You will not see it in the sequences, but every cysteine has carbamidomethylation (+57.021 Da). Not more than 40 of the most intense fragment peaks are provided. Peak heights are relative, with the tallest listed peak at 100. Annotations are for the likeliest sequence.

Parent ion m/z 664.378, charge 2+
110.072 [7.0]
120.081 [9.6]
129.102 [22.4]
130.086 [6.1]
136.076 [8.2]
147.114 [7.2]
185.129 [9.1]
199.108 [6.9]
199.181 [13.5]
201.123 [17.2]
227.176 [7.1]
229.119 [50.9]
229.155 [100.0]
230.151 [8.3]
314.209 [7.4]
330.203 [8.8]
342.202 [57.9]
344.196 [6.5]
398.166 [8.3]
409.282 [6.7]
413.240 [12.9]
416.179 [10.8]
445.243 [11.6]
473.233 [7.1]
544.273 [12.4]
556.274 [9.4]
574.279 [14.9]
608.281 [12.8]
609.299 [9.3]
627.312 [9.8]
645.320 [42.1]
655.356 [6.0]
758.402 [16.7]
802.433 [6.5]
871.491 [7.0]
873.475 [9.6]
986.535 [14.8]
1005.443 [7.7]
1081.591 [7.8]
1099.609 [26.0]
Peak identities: y2 = 229.155, b3 = 342.202, b2 = 229.119, b10 = 1099.609, a2 = 201.123, y9 = 986.535, internal LL-CO = 199.181, internal DLLA = 413.240, internal NTKT = 445.243, internal AENT = 416.179, y8 = 873.475, internal LA = 185.129, y3 = 330.203, internal TK = 230.151, b10-H2O = 1081.591, a3 = 314.209, internal LL = 227.176, internal ENTK = 473.233, internal TP = 199.108, y7 = 802.433, internal NTK = 344.196, b6 = 655.356
Rank 1: IDLLAENTKTPI
Confidence in the match: 99%
Modified residues: none
Calculated mass: 1326.7395 Da
Intensity explained: 65%

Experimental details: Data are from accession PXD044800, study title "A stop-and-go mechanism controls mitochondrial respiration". The sample analysed here came from Saccharomyces cerevisiae. Proteolytic enzyme: trypsin. Acquisition was done on Orbitrap Exploris 480.